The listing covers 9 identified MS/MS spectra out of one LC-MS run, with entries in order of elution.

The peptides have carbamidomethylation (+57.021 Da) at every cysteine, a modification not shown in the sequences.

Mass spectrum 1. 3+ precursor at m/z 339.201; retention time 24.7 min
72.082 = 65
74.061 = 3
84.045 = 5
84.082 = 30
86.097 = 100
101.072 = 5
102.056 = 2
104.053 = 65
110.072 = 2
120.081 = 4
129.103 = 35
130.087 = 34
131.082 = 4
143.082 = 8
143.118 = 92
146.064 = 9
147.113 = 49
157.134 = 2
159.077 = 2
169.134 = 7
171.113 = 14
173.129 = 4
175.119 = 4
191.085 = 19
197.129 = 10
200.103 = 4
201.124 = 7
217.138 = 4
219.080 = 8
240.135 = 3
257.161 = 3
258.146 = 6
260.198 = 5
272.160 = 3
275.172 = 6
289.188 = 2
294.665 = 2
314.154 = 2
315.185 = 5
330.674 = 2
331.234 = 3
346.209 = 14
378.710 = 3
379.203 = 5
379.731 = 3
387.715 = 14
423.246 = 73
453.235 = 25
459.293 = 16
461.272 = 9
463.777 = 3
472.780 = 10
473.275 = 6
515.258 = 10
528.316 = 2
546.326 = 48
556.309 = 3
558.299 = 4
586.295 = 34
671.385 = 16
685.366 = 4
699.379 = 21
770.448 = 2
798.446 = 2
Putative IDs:
- AVSARAEAIK (confidence 0.99)
Assigned peaks: 72.082 = imm. V, 74.061 = y1++, 84.045 = imm. E-H2O, 84.082 = imm. K-NH3, 86.097 = imm. L/I, 102.056 = imm. E, 129.103 = y1-H2O, 130.087 = y1-NH3, 131.082 = int SA-CO, 143.118 = a2, 147.113 = y1, 159.077 = int SA, 171.113 = b2, 240.135 = b3-H2O, 258.146 = b3, 260.198 = y2, 331.234 = y3, 379.731 = y7++, 423.246 = y8++, 463.777 = y9-H2O++, 472.780 = y9++, 685.366 = b7

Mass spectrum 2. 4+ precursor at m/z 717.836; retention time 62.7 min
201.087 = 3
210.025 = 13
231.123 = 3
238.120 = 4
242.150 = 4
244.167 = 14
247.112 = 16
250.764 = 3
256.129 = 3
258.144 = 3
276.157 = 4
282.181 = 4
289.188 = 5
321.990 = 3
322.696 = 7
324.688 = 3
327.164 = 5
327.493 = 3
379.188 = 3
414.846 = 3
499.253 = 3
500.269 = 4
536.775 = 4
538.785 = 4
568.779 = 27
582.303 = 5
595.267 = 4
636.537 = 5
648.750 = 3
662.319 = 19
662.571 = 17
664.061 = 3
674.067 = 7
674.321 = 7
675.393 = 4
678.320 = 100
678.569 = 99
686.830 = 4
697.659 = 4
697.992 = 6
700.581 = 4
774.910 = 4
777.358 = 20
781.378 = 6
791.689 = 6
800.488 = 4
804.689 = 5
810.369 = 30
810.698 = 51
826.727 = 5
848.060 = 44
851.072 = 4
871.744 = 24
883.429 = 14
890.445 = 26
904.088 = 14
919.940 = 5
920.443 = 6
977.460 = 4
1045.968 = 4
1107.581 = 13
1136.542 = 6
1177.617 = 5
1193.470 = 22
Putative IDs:
- ASPALGSGHHDGSGDSLEM(+15.99)SSLDRAQAAK (confidence 0.90)
Assigned peaks: 238.120 = b3-H2O, 242.150 = int ALG, 256.129 = b3, 258.144 = int LGS, 282.181 = int PAL, 289.188 = y3, 322.696 = y6++, 327.164 = b4, 678.320 = y27++++, 678.569 = y27++++ M+1, 697.659 = y20+++, 697.992 = y20+++ M+1, 810.369 = y24+++, 810.698 = y24+++ M+1, 848.060 = y25+++, 871.744 = y26+++, 904.088 = y27+++, 919.940 = y18++, 920.443 = y18++ M+1, 977.460 = y19++, 1045.968 = y20++

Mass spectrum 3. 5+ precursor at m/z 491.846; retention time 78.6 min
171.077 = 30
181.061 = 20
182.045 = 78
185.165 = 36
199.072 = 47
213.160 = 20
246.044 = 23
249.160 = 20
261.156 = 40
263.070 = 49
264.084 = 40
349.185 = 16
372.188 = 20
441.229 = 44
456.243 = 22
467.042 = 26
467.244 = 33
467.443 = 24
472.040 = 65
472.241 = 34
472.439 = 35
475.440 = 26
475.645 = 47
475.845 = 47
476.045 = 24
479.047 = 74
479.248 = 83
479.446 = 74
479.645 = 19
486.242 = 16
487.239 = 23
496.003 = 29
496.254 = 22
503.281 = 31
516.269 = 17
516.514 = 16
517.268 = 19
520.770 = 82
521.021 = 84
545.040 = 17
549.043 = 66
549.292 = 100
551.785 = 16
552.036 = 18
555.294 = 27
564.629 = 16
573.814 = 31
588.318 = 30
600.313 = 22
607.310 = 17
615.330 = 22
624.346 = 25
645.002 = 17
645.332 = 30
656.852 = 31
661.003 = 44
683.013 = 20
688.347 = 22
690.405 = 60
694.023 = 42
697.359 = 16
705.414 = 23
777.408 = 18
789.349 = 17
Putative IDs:
- DM(+15.99)IVMRDSFGIRHPSGHLENK (confidence 0.90)
Assigned peaks: 199.072 = b2-CH4SO, 261.156 = y2, 263.070 = b2, 349.185 = y6++, 372.188 = y3-H2O, 441.229 = y8++, 479.047 = p-CH4SO^5, 479.248 = p-CH4SO^5 M+1, 479.446 = p-CH4SO^5 M+2, 479.645 = p-CH4SO^5 M+3, 503.281 = y4, 661.003 = y17+++, 694.023 = y18+++, 697.359 = y6

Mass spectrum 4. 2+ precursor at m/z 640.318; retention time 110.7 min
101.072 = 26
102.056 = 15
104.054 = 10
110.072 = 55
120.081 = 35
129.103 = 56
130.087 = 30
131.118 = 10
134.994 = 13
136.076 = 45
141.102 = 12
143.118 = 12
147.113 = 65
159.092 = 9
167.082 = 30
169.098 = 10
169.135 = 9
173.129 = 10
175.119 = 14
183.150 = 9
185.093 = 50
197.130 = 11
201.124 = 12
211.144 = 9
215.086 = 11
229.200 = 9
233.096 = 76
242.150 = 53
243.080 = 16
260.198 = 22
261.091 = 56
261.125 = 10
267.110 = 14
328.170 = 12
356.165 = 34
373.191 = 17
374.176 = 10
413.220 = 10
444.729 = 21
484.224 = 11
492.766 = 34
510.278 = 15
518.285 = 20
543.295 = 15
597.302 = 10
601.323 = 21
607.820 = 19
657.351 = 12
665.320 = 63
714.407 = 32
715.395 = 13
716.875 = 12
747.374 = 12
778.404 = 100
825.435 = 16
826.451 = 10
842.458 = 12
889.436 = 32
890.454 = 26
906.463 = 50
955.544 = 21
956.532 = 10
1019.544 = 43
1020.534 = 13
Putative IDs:
- EMLQIM(+15.99)EEIK (confidence 0.99)
Assigned peaks: 101.072 = imm. Q, 102.056 = a1, 104.054 = imm. M, 129.103 = y1-H2O, 130.087 = y1-NH3, 147.113 = y1, 233.096 = a2, 242.150 = int LQ, 243.080 = b2-H2O, 260.198 = y2, 261.091 = b2, 261.125 = int IM(+15.99), 356.165 = b3-H2O, 373.191 = int MLQ, 374.176 = b3, 444.729 = y7-H2O++, 484.224 = b4-H2O, 510.278 = y8++, 518.285 = y4, 601.323 = y5-CH4SO, 665.320 = y5, 714.407 = y6-CH4SO, 778.404 = y6, 889.436 = y7-NH3, 906.463 = y7, 955.544 = y8-CH4SO, 1019.544 = y8

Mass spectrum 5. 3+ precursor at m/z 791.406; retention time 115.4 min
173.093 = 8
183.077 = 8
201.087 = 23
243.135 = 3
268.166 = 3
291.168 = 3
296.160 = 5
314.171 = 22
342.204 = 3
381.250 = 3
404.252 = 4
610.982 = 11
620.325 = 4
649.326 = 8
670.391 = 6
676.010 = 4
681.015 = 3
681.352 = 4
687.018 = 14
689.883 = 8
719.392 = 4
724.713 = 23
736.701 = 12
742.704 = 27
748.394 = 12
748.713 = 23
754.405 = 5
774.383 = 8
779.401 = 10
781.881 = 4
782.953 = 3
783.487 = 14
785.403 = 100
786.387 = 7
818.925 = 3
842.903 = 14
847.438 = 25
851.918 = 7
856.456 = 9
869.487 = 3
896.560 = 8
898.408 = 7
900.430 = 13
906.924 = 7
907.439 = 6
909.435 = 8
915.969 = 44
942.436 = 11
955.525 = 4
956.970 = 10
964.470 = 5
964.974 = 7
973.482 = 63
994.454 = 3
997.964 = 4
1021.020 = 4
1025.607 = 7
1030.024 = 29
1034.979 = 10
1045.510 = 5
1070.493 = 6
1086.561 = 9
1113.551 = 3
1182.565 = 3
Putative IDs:
- EALIDHGEEFSGRGRIPVFDK (confidence 0.90)
Assigned peaks: 173.093 = a2, 183.077 = b2-H2O, 201.087 = b2, 296.160 = b3-H2O, 314.171 = b3, 342.204 = int LID, 687.018 = y18+++, 689.883 = y12++, 724.713 = y19+++, 748.394 = y20+++, 754.405 = y13++, 785.403 = p-H2O+++, 818.925 = y14++, 847.438 = y15++, 915.969 = y16++, 964.470 = y17-H2O++, 964.974 = y17-NH3++, 973.482 = y17++, 994.454 = b9, 1021.020 = y18-H2O++, 1030.024 = y18++, 1086.561 = y19++, 1113.551 = b20++

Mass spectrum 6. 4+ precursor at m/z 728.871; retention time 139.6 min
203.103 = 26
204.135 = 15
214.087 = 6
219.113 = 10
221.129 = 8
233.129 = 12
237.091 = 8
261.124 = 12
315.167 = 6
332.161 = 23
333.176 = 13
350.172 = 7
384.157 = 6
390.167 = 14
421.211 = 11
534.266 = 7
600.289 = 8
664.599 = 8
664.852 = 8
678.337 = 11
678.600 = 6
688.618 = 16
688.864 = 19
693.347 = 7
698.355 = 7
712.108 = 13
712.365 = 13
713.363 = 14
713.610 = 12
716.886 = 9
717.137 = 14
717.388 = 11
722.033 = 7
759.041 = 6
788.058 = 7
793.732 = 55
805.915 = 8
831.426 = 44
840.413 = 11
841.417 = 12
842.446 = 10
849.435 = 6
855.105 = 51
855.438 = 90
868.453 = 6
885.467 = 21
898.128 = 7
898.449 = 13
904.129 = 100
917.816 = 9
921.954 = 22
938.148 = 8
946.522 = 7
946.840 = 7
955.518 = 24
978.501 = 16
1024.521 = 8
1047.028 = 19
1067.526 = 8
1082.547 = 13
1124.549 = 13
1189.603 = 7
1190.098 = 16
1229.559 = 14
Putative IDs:
- TTFAISQAHLMTALAHTRPSISEDEGK (confidence 0.99)
Assigned peaks: 203.103 = b2, 204.135 = y2, 219.113 = int FA, 315.167 = y3-H2O, 332.161 = b3-H2O, 333.176 = y3, 350.172 = b3, 421.211 = b4, 678.337 = y12++, 698.355 = y19+++, 722.033 = y20+++, 793.732 = y22+++, 805.915 = y15++, 831.426 = y23+++, 855.105 = y24+++, 855.438 = y24+++ M+1, 904.129 = y25+++, 921.954 = y17++, 978.501 = y18++, 1047.028 = y19++, 1082.547 = y20++, 1190.098 = y22++

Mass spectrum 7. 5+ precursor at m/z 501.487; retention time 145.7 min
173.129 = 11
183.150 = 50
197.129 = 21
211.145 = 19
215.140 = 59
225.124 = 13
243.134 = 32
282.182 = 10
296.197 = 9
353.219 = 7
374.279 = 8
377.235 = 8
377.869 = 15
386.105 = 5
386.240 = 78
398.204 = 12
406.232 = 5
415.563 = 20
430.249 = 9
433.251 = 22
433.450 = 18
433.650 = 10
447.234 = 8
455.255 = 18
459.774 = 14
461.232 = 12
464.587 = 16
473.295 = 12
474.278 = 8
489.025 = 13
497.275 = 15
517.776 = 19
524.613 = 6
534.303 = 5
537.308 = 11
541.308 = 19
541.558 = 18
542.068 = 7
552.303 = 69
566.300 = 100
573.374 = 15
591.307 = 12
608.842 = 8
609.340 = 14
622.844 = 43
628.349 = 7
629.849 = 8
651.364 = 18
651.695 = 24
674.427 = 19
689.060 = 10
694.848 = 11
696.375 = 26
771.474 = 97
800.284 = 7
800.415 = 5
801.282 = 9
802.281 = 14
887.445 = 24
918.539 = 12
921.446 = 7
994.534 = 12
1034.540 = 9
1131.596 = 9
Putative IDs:
- ELVPIAAQLDREHLFPTAQVKK (confidence 0.90)
Assigned peaks: 215.140 = a2, 225.124 = b2-H2O, 243.134 = b2, 282.182 = int PIA, 353.219 = int PIAA, 374.279 = y3, 377.235 = y7-H2O++, 386.240 = y7++, 398.204 = int PTAQ, 433.251 = y11+++, 459.774 = y8++, 497.275 = int PTAQV, 573.374 = y5, 651.364 = y17+++, 651.695 = y17+++ M+1, 674.427 = y6, 689.060 = y18+++, 771.474 = y7, 918.539 = y8

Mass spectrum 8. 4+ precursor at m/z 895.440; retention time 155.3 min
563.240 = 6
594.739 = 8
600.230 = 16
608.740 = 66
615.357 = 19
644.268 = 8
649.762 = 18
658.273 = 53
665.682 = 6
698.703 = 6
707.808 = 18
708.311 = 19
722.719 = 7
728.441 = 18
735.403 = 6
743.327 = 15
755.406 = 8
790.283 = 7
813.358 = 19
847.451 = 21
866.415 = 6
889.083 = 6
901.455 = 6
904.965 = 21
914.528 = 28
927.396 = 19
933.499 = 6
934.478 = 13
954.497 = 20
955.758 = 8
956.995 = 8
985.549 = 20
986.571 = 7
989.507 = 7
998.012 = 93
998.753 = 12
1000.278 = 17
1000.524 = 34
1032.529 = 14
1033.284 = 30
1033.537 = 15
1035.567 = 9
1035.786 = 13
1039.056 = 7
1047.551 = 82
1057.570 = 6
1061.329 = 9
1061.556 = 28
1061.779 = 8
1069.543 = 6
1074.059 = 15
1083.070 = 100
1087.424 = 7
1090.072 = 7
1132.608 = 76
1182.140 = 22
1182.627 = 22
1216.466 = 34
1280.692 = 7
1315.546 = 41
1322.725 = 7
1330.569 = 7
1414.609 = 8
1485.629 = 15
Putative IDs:
- ANEFHDVNCEVVAVSVDSHFSHLAWINTPRK (confidence 0.99)
Assigned peaks: 600.230 = b10-NH3++, 608.740 = b10++, 615.357 = y5, 649.762 = b11-NH3++, 658.273 = b11++, 665.682 = y17+++, 698.703 = y18+++, 707.808 = b12++, 708.311 = b12++ M+1, 728.441 = y6, 735.403 = y12++, 743.327 = b13++, 755.406 = y20+++, 813.358 = b7, 847.451 = y14++, 889.083 = b24+++, 904.965 = y15++, 914.528 = y7, 927.396 = b8, 954.497 = y16++, 985.549 = y8, 989.507 = y17-NH3++, 998.012 = y17++, 1047.551 = y18++, 1074.059 = y19-H2O++, 1083.070 = y19++, 1087.424 = b9, 1132.608 = y20++, 1182.140 = y21++, 1216.466 = b10, 1315.546 = b11, 1322.725 = y11, 1414.609 = b12, 1485.629 = b13

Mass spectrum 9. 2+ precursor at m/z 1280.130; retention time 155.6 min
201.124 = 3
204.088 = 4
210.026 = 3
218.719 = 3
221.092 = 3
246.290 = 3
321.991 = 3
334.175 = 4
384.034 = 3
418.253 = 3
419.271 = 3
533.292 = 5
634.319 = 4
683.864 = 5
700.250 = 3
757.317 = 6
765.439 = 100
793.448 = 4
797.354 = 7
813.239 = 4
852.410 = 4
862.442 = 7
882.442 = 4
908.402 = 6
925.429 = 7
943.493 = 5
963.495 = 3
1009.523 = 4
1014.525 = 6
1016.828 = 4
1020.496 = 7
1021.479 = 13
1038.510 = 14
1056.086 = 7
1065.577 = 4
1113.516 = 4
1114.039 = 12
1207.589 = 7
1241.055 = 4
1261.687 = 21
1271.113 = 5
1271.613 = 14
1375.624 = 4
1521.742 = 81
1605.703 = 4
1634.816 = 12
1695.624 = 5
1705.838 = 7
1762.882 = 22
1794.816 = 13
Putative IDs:
- GYIWNYGALPQTWEDPHLRDK (confidence 0.99)
Assigned peaks: 221.092 = b2, 334.175 = b3, 757.317 = int PQTWED, 765.439 = y6, 797.354 = b6, 862.442 = y7-H2O, 908.402 = b8-NH3, 925.429 = b8, 963.495 = y16++, 1009.523 = y8, 1020.496 = y17++, 1021.479 = b9-NH3, 1038.510 = b9, 1271.113 = p-H2O++, 1271.613 = p-NH3++, 1521.742 = y12, 1634.816 = y13, 1705.838 = y14, 1762.882 = y15, 1794.816 = b15

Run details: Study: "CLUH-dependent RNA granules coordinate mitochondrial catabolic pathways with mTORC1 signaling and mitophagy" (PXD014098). Sample species: Mus musculus. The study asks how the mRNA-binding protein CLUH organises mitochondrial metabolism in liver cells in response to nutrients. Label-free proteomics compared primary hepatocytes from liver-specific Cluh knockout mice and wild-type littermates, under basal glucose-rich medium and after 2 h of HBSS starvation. Sample details: material: primary hepatocytes; genotype: liver-specific Cluh knockout. The protease used was trypsin. Instrument used: Q Exactive. Fragmentation used: HCD.